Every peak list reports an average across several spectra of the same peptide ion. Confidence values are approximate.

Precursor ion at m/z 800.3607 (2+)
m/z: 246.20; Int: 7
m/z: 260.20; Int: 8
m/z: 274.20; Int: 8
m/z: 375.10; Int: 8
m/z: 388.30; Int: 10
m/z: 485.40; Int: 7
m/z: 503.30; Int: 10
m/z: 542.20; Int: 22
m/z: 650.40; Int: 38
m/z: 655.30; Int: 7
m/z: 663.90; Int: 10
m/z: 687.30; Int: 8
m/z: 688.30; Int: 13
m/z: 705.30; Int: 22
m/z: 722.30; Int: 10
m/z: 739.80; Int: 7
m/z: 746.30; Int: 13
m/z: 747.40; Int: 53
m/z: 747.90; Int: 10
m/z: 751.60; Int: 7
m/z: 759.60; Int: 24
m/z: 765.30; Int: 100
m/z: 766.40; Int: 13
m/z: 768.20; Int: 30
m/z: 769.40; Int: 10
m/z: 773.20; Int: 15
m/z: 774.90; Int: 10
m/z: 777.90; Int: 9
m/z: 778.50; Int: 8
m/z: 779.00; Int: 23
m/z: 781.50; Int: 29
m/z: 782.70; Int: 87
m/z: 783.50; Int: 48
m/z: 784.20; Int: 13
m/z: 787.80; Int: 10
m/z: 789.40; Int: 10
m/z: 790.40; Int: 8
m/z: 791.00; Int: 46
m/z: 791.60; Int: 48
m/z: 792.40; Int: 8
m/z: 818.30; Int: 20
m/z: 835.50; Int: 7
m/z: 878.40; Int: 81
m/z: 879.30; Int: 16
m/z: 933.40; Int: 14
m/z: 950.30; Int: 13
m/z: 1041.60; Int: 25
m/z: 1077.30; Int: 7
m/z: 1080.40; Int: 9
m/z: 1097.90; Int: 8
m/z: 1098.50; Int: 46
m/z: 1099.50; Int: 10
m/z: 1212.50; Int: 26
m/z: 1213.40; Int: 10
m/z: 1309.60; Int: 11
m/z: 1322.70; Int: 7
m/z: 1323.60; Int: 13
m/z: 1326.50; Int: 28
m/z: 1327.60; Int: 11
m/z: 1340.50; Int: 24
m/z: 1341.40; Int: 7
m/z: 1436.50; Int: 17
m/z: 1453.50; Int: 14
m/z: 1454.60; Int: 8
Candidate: C(cam)LNNGYLDM(ox)QDLK
Assignment confidence: near certain, 99%
Mods: carbamidomethylation on C1 and oxidation on M9 | Elemental formula: C66H106N18O24S2 | Explained intensity: 56% | Backbone bonds with an ion: 11 of 12 | From protein: Putative glycine dehydrogenase (decarboxylating), mitochondrial (gcv2, Q09785) | Location: 699-711 | Protein's organism: Schizosaccharomyces pombe | Residues the ladder does not order: C1-L2
Fragment annotation: a2+ = 246.20, y2+ = 260.20, b2+ = 274.20, y3+ = 375.10, y4+ = 503.30, b5-NH3+ = 542.20, y5+ = 650.40, y11++ = 663.90, b6-NH3+ = 705.30, b6+ = 722.30, y6+ = 765.30, y6+ M+1 = 766.40, prec-H2O++ = 791.60, b7-NH3+ = 818.30, b7+ = 835.50, y7+ = 878.40, y7+ M+1 = 879.30, b8-NH3+ = 933.40, b8+ = 950.30, y8+ = 1041.60, b9-NH3+ = 1080.40, y9+ = 1098.50, y9+ M+1 = 1099.50, y10+ = 1212.50, y10+ M+1 = 1213.40, y11-NH3+ = 1309.60, y11+ = 1326.50, y11+ M+1 = 1327.60, b11+ = 1340.50, b11+ M+1 = 1341.40, b12-NH3+ = 1436.50, b12+ = 1453.50, b12+ M+1 = 1454.60

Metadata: Taxonomy: Schizosaccharomyces pombe. Fragmented by CID. Fragments were measured at unit resolution, so match them within 0.5 m/z.